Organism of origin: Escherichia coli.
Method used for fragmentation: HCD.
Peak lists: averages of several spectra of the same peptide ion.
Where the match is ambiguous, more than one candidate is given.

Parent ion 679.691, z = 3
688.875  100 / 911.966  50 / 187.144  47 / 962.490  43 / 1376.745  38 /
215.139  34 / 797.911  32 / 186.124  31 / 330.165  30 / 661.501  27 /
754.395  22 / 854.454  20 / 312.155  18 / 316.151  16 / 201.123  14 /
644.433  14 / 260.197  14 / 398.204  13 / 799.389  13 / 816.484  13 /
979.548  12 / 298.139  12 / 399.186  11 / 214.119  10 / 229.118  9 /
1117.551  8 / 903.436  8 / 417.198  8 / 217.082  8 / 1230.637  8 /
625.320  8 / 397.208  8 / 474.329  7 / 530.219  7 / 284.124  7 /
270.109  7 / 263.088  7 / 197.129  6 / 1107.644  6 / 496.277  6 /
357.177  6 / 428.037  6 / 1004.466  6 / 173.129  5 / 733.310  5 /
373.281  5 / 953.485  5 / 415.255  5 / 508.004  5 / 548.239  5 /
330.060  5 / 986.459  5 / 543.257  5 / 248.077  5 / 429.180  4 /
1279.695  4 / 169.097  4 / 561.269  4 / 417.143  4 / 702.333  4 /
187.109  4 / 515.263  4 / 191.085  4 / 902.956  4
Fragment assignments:
173.13,internal-LS-CO
187.14,y3(2+)
197.13,b2-H2O
201.12,internal-LS
215.14,b2
217.08,internal-TD
229.12,internal-DL
260.20,y2
270.11,internal-PGD
298.14,internal-DLS-H2O
312.16,b3-H2O
316.15,internal-DLS
330.17,b3
373.28,y3
398.20,internal-PGDK
417.20,internal-TDLS
474.33,y4
561.27,internal-PGDKY
644.43,y6
688.88,y13(2+)
754.40,y14(2+)
797.91,y15(2+)
816.48,y8
854.45,y16(2+)
902.96,y17-H2O(2+)
911.97,y17(2+)
953.49,y18-H2O(2+)
962.49,y18(2+)
979.55,y9
1107.64,y10
1279.70,y12
1376.75,y13
Proposed peptide: ITDLSMPGDKYGDGITLIK [very strong]
Modifications: none | Molecular formula: C90H149N21O30S | Monoisotopic mass: 2036.0500 Da | Matched intensity: 72% | Cleavages seen: 14 of 18 | Source protein: Transcriptional regulatory protein RcsB (rcsB, P0DMC7) | Position in protein: 54-72 | Protein's organism: Escherichia coli